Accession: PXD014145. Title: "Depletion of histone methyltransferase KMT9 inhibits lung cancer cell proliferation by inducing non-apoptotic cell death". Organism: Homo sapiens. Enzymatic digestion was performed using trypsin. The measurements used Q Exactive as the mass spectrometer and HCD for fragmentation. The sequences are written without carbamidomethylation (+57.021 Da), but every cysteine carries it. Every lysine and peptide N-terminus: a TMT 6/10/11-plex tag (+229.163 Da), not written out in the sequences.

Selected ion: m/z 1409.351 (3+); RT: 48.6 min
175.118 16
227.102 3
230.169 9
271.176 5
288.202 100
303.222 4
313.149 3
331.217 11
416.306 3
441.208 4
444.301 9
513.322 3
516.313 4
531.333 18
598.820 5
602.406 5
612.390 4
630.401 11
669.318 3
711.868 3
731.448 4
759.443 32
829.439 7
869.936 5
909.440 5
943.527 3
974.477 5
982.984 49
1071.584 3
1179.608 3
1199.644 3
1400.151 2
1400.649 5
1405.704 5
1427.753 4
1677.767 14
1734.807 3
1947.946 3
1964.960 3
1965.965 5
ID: TLSVEPSQQLDTASTEETDPETSQPEPNRPSELDLR
ID confidence: 90%
Close rivals: none in contention
Molecular formula: C173[13C]4H286N47[15N]O71
Bonds covered: 17 of 35
Ions assigned:
175.118: y1
227.102: int(EP)
230.169: intact tag
271.176: y2-NH3
288.202: y2
303.222: a1
313.149: int(PSQ)
331.217: b1
416.306: a2
441.208: int(PSQQ)
444.301: b2
513.322: b3-H2O
516.313: y4
531.333: b3
598.820: y10++
602.406: a4
612.390: b4-H2O
630.401: b4
669.318: int(PSQQLD)
711.868: y12++
731.448: a5
759.443: b5
829.439: y7
869.936: y15++
943.527: b7
974.477: y17-NH3++
982.984: y17++
1071.584: b8
1179.608: y10-NH3
1199.644: b9
1400.151: y25++
1400.649: y25++ iso1
1405.704: y12-NH3
1427.753: b11
1947.946: y17-NH3
1964.960: y17
1965.965: y17 iso1